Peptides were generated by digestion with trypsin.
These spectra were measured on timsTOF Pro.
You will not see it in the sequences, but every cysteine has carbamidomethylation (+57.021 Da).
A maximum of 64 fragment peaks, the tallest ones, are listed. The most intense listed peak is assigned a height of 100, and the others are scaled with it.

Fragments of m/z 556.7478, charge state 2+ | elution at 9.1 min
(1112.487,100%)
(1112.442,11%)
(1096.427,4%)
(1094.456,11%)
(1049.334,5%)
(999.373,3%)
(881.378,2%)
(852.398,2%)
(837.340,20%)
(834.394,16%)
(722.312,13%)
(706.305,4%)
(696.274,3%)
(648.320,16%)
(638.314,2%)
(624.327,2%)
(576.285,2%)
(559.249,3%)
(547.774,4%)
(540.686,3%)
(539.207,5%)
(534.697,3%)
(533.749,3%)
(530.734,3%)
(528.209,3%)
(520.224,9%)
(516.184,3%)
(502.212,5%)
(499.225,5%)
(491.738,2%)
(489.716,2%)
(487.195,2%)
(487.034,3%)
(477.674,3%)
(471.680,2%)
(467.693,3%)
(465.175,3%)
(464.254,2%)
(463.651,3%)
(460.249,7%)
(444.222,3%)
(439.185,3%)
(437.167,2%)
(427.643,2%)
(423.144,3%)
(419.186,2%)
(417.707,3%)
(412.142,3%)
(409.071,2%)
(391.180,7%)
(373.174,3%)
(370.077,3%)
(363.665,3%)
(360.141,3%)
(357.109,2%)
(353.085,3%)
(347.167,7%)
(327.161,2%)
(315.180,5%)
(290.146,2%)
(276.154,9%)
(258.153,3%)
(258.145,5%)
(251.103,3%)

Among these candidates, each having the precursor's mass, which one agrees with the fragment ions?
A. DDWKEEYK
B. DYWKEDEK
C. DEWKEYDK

(B)
b and y ions that find a matching peak: 1 for A, 10 for B and 2 for C.

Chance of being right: 0.99
Annotation: 251.103 a2, 258.145 y2-H2O, 276.154 y2, 373.174 y3-H2O, 391.180 y3, 417.707 y6^2, 444.222 internal-WKE, 465.175 b3, 499.225 y7^2, 502.212 y4-H2O, 520.224 y4, 559.249 internal-WKED, 648.320 y5, 722.312 b5, 834.394 y6, 837.340 b6, 1112.487 parent